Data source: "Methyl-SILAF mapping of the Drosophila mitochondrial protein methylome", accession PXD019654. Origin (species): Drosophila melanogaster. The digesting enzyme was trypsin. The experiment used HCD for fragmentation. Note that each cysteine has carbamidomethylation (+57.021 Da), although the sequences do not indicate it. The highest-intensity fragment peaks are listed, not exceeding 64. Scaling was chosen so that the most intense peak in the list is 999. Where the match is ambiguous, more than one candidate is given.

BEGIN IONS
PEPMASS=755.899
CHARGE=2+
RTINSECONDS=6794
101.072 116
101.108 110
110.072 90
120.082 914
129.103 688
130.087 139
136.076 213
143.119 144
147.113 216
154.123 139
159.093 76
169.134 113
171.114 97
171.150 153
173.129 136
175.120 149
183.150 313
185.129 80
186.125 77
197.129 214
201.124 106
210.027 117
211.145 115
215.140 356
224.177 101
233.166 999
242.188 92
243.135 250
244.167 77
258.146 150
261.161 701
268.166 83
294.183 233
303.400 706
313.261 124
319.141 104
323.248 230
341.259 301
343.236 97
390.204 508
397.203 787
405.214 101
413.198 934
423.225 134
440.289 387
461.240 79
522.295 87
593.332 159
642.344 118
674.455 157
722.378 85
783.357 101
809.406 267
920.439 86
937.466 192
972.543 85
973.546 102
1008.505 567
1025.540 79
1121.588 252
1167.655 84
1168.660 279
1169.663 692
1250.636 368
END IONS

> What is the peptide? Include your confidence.
1) FLEIAQSEAVEFK	0.99

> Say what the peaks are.
- 233.17: a2
- 120.08: imm F
- 261.16: b2
- 129.10: y1-H2O
- 1008.51: y9
- 390.20: b3
- 1250.64: y11
- 809.41: y7
- 1121.59: y10
- 294.18: y2
- 147.11: y1
- 937.47: y8
- 593.33: y5
- 130.09: y1-NH3
- 423.23: y3
- 101.07: imm Q
- 101.11: imm K
- 405.21: y3-H2O
- 522.30: y4
- 920.44: y8-NH3
- 722.38: y6

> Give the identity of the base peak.
That peak, m/z 233.166, is a2: the first 2 residues (FL), charge 1+, minus CO.

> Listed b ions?
b2 and b3.